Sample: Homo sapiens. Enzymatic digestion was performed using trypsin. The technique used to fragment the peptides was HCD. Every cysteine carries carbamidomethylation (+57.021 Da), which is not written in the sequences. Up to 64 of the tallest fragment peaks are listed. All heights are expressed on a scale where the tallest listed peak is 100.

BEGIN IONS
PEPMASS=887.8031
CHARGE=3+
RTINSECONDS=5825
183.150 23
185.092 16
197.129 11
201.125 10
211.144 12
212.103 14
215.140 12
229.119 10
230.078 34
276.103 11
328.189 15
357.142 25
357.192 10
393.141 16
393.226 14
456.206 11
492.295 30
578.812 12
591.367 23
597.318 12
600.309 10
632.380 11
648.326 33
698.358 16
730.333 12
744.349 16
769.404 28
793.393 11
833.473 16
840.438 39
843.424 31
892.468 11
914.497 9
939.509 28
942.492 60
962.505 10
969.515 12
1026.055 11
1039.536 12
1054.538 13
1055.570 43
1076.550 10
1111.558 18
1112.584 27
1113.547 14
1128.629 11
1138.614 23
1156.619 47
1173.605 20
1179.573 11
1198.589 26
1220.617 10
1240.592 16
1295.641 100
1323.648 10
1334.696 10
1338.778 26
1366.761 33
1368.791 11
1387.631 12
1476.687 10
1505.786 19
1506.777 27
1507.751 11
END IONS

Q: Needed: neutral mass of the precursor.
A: Using (m/z − 1.00728) × 3, the mass is 2660.387 Da.

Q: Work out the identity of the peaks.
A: [(597.318, "y4+"), (698.358, "y5+"), (769.404, "y6+"), (840.438, "y7+"), (939.509, "y8+"), (1054.538, "y9+"), (1111.558, "y10+"), (1198.589, "y11+"), (1295.641, "y12+"), (648.326, "y12++"), (1505.786, "y14+"), (730.333, "b6+"), (843.424, "b7+"), (942.492, "b8+"), (1055.570, "b9+"), (1156.619, "b10+"), (578.812, "b10++"), (1366.761, "b12+"), (1138.614, "b10-H2O+"), (914.497, "a8+"), (1128.629, "a10+"), (183.150, "int PL-CO"), (185.092, "int PS"), (197.129, "int IT-H2O"), (201.125, "int SL"), (211.144, "int PL"), (215.140, "int IT"), (357.142, "int PSGD"), (1506.777, "y14+ isotope")]

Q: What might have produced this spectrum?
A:
#1 DSLREELVITPLPSGDVAATFQFR | confident, 99%